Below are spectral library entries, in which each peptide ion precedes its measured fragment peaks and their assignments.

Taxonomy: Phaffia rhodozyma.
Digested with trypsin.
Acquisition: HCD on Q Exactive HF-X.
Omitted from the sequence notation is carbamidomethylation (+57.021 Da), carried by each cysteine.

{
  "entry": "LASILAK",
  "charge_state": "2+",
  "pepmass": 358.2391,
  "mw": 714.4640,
  "mz_array": [129.102, 130.086, 143.118, 147.113, 157.133, 168.077, 169.061, 173.128, 185.128, 201.123, 218.150, 240.134, 254.149, 260.197, 267.145, 268.130, 272.160, 286.010, 287.006, 288.006, 306.017, 314.207, 317.218, 331.233, 341.017, 342.996, 344.976, 348.723, 376.078, 381.212, 385.244, 430.302, 437.250, 522.340, 529.370, 531.349, 550.334, 584.375, 586.391, 602.387],
  "intensity_array": [454, 419, 109, 861, 465, 101, 73, 73, 263, 113, 246, 182, 103, 116, 92, 76, 124, 207, 338, 567, 113, 136, 999, 260, 306, 110, 135, 734, 163, 74, 107, 458, 455, 99, 80, 520, 103, 82, 133, 515],
  "ion": ["y1-H2O", "y1-NH3", "", "y1", "a2", "", "", "", "b2", "y2-NH3", "y2", "", "b3-H2O", "", "", "", "b3", "", "", "", "", "y3-NH3", "", "y3", "", "", "", "", "", "", "b4", "", "", "", "", "y5", "", "y6-H2O", "", "y6"]
}
Certainty: very strong, 98%